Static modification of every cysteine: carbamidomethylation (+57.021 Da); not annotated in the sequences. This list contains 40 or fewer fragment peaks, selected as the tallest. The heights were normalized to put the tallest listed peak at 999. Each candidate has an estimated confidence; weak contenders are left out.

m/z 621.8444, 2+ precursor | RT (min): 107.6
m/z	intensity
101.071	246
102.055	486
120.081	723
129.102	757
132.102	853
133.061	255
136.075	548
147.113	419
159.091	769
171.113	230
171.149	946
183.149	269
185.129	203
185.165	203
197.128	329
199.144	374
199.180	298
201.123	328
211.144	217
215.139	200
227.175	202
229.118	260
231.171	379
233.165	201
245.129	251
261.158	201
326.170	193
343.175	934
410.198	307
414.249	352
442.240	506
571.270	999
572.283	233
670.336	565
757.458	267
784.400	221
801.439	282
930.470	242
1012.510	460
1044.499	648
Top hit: VGWVPASSVEVI (90%)
Modified residues: none; Theoretical neutral mass: 1241.6656 Da; Error: +7.0 ppm; Share of listed intensity explained: 43%; Cleavages seen: 5 of 11; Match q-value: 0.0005; Stretches of unproven order: V1-W3, P5-S8, V9-E10
Labelled peaks:
101.071	246	unassigned
102.055	486	imm E
120.081	723	unassigned
129.102	757	a2
132.102	853	y1
133.061	255	unassigned
136.075	548	unassigned
147.113	419	unassigned
159.091	769	imm W
171.113	230	unassigned
171.149	946	unassigned
183.149	269	unassigned
185.129	203	unassigned
185.165	203	unassigned
197.128	329	unassigned
199.144	374	unassigned
199.180	298	unassigned
201.123	328	unassigned
211.144	217	unassigned
215.139	200	unassigned
227.175	202	unassigned
229.118	260	unassigned
231.171	379	y2
233.165	201	unassigned
245.129	251	unassigned
261.158	201	unassigned
326.170	193	unassigned
343.175	934	b3
410.198	307	unassigned
414.249	352	a4
442.240	506	b4
571.270	999	int. PASSVE
572.283	233	unassigned
670.336	565	unassigned
757.458	267	unassigned
784.400	221	b8
801.439	282	y8
930.470	242	unassigned
1012.510	460	b10
1044.499	648	unassigned

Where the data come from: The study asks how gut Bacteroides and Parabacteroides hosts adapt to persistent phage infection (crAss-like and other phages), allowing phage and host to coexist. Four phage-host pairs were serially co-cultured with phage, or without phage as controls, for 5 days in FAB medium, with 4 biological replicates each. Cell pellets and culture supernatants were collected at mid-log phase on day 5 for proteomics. enzyme=trypsin. The mass spectrometer used was Orbitrap Exploris 480, with HCD as the fragmentation method.